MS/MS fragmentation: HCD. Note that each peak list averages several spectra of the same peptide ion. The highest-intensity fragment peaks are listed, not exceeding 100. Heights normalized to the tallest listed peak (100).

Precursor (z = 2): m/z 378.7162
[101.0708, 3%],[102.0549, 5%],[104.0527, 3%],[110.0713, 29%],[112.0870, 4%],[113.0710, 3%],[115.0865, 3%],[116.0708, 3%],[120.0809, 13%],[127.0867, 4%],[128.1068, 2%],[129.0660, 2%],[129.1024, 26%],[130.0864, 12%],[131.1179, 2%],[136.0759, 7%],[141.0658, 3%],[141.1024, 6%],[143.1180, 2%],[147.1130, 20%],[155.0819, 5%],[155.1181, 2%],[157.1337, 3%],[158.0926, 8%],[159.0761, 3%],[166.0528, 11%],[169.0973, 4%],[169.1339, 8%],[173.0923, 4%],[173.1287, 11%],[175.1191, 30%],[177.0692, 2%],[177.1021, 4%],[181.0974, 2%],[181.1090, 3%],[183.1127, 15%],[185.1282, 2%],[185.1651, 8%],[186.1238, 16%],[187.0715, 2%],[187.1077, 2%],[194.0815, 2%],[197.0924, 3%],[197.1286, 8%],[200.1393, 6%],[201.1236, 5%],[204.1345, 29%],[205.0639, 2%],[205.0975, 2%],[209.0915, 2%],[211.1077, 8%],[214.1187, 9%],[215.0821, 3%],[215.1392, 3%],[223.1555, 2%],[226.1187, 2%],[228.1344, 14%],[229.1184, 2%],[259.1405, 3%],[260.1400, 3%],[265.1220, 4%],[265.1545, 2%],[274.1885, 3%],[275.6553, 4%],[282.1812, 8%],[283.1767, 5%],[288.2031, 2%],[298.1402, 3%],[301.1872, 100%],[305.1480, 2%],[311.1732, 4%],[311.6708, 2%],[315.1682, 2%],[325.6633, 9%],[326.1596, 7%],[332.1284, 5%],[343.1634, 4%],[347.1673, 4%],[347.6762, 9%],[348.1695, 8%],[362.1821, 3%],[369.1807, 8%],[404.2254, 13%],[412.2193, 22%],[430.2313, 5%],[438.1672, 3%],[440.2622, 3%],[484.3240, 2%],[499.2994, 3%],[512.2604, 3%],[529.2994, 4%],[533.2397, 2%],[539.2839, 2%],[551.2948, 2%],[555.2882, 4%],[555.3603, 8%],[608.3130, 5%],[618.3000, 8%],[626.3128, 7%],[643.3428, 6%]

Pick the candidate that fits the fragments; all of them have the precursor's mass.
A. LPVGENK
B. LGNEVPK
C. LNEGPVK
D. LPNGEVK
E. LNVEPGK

E.

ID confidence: very strong, 99%
Explained peaks: E immonium 102.0549, y1-H2O 129.1024, y1-NH3 130.0864, y1 147.1130, y2-H2O 186.1238, y2-NH3 187.1077, a2 200.1393, y2 204.1345, b2-NH3 211.1077, b2 228.1344, y5++ 265.1545, y3-H2O 283.1767, y3 301.1872, internal NVE 343.1634, y4-H2O 412.2193, y4 430.2313, y5 529.2994, y6-NH3 626.3128, y6 643.3428